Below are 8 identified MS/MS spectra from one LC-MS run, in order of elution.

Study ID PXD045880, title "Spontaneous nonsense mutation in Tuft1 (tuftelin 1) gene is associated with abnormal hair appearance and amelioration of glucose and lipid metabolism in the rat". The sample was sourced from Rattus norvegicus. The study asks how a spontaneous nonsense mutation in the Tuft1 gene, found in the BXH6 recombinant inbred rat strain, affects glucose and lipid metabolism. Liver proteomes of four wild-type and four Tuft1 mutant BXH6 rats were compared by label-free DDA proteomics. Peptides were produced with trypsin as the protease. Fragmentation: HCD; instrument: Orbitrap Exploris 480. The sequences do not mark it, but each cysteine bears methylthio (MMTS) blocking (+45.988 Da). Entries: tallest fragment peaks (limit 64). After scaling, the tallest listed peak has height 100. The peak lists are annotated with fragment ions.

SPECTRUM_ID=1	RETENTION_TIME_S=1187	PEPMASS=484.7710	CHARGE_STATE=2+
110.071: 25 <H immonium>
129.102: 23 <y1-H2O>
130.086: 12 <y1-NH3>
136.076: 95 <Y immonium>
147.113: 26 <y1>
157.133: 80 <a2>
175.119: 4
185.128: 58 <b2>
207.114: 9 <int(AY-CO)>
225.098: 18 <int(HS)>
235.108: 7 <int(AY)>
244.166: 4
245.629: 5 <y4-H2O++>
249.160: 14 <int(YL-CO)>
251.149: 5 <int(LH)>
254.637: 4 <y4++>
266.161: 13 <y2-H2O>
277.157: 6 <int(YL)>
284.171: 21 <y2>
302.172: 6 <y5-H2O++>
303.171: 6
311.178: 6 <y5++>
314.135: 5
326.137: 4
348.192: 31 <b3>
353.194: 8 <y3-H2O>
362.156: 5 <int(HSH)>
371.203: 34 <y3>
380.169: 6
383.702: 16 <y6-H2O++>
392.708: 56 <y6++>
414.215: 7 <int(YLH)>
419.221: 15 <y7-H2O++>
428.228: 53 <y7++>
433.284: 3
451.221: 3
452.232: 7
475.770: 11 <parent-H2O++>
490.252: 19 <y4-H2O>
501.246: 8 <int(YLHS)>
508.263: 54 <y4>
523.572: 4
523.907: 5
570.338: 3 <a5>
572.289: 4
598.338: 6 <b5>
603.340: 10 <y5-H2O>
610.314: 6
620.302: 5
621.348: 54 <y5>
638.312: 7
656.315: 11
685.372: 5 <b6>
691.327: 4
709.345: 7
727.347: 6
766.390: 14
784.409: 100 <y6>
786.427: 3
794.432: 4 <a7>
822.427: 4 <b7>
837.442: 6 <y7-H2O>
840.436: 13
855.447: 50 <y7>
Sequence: LAYLHSHK (confidence 0.99)
Chemical formula: C45H69N13O11

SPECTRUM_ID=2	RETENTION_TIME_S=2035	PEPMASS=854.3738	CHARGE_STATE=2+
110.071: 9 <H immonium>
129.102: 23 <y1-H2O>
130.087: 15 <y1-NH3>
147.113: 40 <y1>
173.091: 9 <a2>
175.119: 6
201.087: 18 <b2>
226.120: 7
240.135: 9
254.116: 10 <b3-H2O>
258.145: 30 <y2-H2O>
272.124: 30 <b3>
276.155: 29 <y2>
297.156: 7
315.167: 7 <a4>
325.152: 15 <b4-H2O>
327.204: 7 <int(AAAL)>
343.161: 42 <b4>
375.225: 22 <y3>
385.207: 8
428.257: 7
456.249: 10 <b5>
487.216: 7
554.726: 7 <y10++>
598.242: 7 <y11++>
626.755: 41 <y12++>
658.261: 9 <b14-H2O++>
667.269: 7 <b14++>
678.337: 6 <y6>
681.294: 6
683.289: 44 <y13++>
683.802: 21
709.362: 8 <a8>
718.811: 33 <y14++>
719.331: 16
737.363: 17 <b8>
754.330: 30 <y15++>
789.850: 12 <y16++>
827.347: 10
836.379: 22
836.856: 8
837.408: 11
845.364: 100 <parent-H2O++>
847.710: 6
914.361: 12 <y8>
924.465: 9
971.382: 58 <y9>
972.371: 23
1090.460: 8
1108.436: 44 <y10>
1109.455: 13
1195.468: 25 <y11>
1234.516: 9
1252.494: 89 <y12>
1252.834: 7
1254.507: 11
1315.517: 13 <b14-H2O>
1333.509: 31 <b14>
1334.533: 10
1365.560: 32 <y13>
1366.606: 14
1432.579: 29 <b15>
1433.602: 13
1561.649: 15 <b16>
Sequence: EAAALGSHGSCSSEVEK (confidence 0.99)
Chemical formula: C67H110N20O28S2

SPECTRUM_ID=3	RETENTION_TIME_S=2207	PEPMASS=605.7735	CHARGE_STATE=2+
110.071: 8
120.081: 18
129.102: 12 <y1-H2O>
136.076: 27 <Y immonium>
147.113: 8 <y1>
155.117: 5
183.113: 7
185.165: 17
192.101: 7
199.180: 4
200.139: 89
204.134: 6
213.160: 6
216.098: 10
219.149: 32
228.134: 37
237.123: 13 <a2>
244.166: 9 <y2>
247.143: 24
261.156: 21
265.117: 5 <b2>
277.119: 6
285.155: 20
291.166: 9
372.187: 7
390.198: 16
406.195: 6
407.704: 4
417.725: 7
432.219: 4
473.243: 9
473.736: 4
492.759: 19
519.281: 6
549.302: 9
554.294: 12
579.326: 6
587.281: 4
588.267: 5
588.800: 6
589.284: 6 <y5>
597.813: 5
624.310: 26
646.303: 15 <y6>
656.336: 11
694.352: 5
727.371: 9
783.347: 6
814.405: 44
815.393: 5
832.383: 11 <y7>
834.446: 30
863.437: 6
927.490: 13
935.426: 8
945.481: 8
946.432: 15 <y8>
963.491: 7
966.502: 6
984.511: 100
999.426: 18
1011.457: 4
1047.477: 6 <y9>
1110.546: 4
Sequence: YTNWGTDEPK (confidence 0.90)
Chemical formula: C54H75N13O19

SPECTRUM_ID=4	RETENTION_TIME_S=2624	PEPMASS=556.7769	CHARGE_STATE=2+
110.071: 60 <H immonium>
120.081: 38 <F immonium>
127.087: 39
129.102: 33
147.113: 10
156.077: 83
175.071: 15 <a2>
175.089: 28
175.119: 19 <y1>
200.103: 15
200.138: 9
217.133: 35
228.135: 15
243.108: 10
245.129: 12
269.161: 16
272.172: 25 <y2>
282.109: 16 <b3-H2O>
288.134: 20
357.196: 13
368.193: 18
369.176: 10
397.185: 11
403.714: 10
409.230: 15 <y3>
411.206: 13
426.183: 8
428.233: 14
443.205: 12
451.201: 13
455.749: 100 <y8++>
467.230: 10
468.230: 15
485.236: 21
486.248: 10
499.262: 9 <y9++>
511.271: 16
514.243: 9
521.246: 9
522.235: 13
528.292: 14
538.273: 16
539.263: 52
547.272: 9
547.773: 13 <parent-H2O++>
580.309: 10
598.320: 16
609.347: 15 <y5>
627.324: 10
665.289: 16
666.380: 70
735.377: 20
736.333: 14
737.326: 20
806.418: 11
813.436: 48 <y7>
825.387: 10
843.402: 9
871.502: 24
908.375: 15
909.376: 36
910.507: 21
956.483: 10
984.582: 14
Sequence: DSPFGSIHPR (confidence 0.99)
Chemical formula: C49H73N15O15

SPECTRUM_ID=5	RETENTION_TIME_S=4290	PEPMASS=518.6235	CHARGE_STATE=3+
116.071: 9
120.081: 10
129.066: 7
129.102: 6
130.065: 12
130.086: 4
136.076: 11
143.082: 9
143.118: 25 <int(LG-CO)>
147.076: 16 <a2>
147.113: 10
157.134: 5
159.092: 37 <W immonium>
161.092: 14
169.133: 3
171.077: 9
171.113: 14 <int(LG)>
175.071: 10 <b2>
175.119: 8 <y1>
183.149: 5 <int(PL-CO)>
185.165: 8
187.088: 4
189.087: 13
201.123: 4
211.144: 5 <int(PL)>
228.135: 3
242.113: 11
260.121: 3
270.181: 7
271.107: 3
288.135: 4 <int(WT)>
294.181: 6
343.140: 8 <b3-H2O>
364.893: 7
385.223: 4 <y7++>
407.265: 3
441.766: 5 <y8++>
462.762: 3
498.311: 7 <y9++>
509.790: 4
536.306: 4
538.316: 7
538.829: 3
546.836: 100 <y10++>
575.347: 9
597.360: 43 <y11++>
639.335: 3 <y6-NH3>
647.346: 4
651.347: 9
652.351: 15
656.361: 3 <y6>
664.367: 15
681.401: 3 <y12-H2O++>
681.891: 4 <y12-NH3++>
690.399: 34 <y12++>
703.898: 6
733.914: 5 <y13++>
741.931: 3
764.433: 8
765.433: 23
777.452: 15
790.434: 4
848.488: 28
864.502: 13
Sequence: SSWTPLLLGNPGRR (confidence 0.99)
Chemical formula: C69H112N22O19

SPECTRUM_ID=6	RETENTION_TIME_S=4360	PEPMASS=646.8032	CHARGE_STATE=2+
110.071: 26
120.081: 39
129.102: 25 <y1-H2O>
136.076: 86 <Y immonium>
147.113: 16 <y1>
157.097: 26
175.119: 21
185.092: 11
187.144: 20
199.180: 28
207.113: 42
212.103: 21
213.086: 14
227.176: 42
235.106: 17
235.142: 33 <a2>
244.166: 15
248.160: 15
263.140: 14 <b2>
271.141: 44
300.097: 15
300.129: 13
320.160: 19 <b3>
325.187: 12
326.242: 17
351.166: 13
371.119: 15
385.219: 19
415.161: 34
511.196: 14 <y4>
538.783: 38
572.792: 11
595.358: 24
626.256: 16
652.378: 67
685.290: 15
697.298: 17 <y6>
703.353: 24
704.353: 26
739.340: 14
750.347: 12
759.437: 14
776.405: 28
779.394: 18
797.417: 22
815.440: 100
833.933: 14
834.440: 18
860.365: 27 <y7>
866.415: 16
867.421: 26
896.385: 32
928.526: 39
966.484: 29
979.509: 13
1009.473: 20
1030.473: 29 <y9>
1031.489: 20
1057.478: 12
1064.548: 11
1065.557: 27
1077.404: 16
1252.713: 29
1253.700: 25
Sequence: VYGLYSVTNCK (confidence 0.99)
Chemical formula: C57H89N13O17S2

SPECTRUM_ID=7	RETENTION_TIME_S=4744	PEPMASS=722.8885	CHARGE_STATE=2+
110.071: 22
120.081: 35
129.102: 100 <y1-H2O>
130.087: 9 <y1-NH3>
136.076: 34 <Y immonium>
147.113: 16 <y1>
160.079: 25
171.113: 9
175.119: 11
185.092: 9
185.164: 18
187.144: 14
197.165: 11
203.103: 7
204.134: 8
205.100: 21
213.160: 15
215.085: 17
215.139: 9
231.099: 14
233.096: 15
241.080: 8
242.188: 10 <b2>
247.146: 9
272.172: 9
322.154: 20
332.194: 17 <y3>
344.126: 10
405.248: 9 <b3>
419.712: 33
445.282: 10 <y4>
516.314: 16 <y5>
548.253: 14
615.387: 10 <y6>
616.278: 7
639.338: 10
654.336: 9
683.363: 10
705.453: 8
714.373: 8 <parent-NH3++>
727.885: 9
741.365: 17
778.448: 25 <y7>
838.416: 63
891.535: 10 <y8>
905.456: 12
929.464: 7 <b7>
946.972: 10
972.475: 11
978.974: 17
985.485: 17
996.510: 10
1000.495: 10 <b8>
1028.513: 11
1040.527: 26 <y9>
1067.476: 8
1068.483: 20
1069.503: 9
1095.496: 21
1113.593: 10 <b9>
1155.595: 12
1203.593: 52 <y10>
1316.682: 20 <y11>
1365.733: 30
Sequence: KLYCIYVAIGQK (confidence 0.99)
Chemical formula: C67H109N15O16S2

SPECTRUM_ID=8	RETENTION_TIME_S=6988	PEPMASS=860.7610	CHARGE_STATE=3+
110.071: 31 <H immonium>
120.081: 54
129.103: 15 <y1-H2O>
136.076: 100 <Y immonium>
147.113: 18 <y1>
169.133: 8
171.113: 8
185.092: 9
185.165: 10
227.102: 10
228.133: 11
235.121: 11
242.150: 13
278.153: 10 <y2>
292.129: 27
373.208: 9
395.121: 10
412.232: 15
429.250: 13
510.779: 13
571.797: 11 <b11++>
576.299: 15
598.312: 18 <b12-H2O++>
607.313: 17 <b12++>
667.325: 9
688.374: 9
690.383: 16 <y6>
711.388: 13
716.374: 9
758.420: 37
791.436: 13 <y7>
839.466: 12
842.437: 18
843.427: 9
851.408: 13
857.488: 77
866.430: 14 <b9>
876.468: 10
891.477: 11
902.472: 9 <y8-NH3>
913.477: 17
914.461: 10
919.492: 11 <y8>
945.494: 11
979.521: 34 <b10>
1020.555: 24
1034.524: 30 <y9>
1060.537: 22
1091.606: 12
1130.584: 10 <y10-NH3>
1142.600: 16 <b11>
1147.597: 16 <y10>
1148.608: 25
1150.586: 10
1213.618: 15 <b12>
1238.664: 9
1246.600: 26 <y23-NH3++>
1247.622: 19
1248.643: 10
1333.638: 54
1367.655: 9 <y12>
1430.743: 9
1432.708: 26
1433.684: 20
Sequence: AATTGHVIDIYACALDQTGLLEMK (confidence 0.90)
Chemical formula: C111H182N28O36S3
Probable second peptide in the scan: HPELPLAVYQVSGEFAMLWHGAK/3 at m/z 860.78, with b2 235.121, y4 412.232, b7 758.420, y7 842.437, b8 857.488, y8 913.477, b9 1020.555, y9 1060.537, b10 1148.608, y12 1333.638, y13 1432.708